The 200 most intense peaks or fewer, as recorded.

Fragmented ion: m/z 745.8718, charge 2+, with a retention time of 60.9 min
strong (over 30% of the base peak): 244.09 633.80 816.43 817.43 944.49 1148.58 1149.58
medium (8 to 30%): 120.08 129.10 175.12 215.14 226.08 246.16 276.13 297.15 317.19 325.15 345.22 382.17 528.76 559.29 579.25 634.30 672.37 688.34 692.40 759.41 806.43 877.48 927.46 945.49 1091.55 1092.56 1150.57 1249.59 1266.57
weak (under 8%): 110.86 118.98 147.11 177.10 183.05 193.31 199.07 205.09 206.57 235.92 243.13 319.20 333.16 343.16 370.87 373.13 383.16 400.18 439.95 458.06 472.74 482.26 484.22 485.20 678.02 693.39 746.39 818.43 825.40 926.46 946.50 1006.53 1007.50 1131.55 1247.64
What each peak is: 816.43 -> y8, 944.49 -> y9, 1148.58 -> y11, 244.09 -> b2, 817.43 -> y8 13C, 1149.58 -> y11 13C, 1091.55 -> y10, 945.49 -> y9 13C, 382.17 -> b4-H2O, 120.08 -> immonium F, 226.08 -> b2-H2O, 559.29 -> y5, 325.15 -> b3-H2O, 927.46 -> y9-NH3, 1092.56 -> y10 13C, 759.41 -> y7, 175.12 -> y1, 246.16 -> y2, 317.19 -> y3, 672.37 -> y6, 276.13 -> internal FQ, 926.46 -> y9-H2O, 1247.64 -> y12, 818.43 -> y8 13C2, 343.16 -> b3, 946.50 -> y9 13C2, 1131.55 -> y11-NH3, 400.18 -> b4, 205.09 -> internal GF, 472.74 -> y9^2+, 333.16 -> internal GFQ, 177.10 -> internal GF-CO
Assignment: ENVGFQGSLNQAAR
Est. probability: 0.99
Modified residues: none; Chemical formula: C62H99N21O22; Calculated mass: 1489.7274 Da; Precursor mass error: +1.1 ppm; Explained intensity: 66%; Bonds covered: 11 of 13; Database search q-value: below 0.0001; Species: Bacillus atrophaeus; Measured neutral mass: 1489.729 Da; Order not fixed by the main ion series: E1-N2, N10-Q11
Probably co-isolated: IEDQEANPLYTAK (2+, m/z 746.37): 147.11 -> y1, 243.13 -> b2, 319.20 -> y3, 482.26 -> y4, 692.40 -> y6, 806.43 -> y7, 877.48 -> y8

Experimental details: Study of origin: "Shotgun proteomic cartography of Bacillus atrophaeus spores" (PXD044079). The biological material was derived from Bacillus atrophaeus ATCC 9372. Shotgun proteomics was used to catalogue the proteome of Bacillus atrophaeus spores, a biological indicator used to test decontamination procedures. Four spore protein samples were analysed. Recorded for this sample: strain: ATCC 9372; material: spores; extract: SDS-PAGE single band, trypsin digest. Proteins were subjected to digestion with trypsin. Run on Q Exactive HF.